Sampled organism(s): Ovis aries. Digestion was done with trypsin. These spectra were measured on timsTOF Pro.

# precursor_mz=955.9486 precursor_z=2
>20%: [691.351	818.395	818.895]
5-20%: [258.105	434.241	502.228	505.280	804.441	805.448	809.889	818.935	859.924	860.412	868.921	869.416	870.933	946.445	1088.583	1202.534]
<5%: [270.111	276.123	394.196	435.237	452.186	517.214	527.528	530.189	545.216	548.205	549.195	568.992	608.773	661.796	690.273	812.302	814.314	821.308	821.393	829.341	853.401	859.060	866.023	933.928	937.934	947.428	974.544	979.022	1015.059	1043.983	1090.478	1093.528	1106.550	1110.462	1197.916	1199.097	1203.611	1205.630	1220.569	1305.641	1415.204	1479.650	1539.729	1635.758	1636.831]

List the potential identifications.
SSTPN(+0.98)GYDNGIIWATWK
How sure: 95%

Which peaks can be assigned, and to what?
434.241	y3
505.280	y4
691.351	y5
804.441	y6
974.544	y8
1088.583	y9
1203.611	y10
1635.758	y14
818.395	y14++
868.921	y15++
276.123	b3
545.216	b6
809.889	y14-NH3++
859.924	y15-H2O++
860.412	y15-NH3++
258.105	b3-H2O
690.273	b7-H2O
1202.534	b12-H2O
947.428	prec-NH3++
270.111	internal-PN(+0.98)G
805.448	y6 13C
818.895	y14++ 13C
869.416	y15++ 13C

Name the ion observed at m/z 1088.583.
The annotation at m/z 1088.583 is y9, which stands for the last 9 residues (NGIIWATWK), charge 1+.

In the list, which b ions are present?
b3 and b6.

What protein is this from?
Fibrinogen gamma chain (JEQ12_007052, A0A835ZR75), residues 431 to 447; the same sequence is also encoded elsewhere (other genes: 1).